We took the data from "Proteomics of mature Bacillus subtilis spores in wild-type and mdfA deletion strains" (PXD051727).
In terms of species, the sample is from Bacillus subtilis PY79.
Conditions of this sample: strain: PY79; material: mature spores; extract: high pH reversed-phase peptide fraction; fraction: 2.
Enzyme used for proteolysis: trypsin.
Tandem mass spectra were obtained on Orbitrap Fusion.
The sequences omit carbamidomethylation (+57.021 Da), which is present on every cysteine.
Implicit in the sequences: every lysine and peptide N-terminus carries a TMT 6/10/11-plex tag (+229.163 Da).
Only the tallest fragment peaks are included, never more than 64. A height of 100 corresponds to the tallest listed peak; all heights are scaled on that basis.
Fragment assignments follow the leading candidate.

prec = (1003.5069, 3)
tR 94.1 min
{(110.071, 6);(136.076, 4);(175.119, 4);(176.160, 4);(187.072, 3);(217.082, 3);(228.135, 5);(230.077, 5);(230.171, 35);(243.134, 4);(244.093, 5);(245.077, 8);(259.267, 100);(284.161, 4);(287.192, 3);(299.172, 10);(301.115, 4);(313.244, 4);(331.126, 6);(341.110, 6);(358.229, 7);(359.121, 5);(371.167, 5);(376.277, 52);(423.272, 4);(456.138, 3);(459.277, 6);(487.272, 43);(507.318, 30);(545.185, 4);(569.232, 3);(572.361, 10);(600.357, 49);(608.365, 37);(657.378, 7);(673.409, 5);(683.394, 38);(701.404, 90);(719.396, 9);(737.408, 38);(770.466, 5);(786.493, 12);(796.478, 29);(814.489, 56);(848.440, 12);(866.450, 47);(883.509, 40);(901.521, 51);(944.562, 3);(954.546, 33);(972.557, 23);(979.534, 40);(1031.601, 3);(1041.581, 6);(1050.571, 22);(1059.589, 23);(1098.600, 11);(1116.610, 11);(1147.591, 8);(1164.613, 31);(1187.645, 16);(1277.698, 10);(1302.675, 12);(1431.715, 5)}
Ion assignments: 701.404 (b5); 814.489 (b6); 376.277 (y1); 901.521 (b7); 600.357 (b4); 866.450 (y5); 487.272 (b3); 979.534 (y6); 883.509 (b7-H2O); 737.408 (y4); 683.394 (b5-H2O); 608.365 (y3); 230.171 (whole tag); 954.546 (b8-H2O); 1164.613 (y8); 507.318 (y2); 796.478 (b6-H2O); 972.557 (b8); 1059.589 (b9); 1050.571 (y7); 1187.645 (b11); 848.440 (y5-H2O); 1302.675 (b12); 786.493 (a6); 1116.610 (b10); 1098.600 (b10-H2O); 299.172 (internal ALN); 572.361 (a4); 1277.698 (y9); 719.396 (y4-H2O); 245.077 (internal DE); 1147.591 (y8-NH3); 358.229 (b2); 331.126 (internal SGAD); 1041.581 (b9-H2O); 459.277 (a3); 341.110 (internal DEN-H2O); 230.077 (internal ND); 1431.715 (b13); 673.409 (a5); 359.121 (internal DEN); 228.135 (internal LN); 244.093 (internal EN); 301.115 (internal NDA); 243.134 (internal EI); 187.072 (internal AD); 217.082 (internal DE-CO); 287.192 (b1); 944.562 (a8); 1031.601 (a9)
Best match: GAEITISASGADENDALNALEETMK (near certain)
Modifications: only the fixed ones; Calculated monoisotopic mass: 3007.5062 Da; Bonds covered: 22 of 24; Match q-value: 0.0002